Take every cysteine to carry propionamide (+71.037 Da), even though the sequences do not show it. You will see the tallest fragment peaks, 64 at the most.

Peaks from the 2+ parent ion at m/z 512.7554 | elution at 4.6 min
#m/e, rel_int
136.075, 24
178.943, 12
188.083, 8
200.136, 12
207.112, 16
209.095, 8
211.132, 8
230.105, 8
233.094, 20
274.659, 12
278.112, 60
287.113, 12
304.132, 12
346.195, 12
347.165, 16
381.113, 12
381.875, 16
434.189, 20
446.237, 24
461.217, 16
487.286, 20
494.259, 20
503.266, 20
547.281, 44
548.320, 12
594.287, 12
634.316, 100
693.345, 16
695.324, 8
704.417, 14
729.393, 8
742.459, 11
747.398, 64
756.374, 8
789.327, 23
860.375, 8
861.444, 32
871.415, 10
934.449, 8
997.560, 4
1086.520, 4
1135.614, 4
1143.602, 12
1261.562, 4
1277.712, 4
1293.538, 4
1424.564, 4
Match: YNISTVGDR [very strong, 99%]
Intensity explained: 46%; Bond coverage: 6 of 8; Neutral mass: 1023.496 Da; Residues whose order the peaks leave open: G7-R9
Marked peaks:
136.075  Imm-Y
278.112  b2
347.165  y3
446.237  y4
547.281  y5
634.316  y6
729.393  y7-H2O
747.398  y7
861.444  y8

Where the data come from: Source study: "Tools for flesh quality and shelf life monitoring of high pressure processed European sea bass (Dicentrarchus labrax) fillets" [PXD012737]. In terms of species, the sample is from Dicentrarchus labrax. The study tests how high pressure processing (600 MPa, 25 °C, 5 min) affects the quality and shelf life of European sea bass fillets stored at 2 °C, compared with unprocessed control fillets. Label-free SWATH-MS proteomics was run on pooled myofibrillar and sarcoplasmic protein extracts from control and processed fillets after short-term and long-term storage. Sample details: run type: pooled QC. The proteins had been digested by trypsin. Instrument: TripleTOF 5600.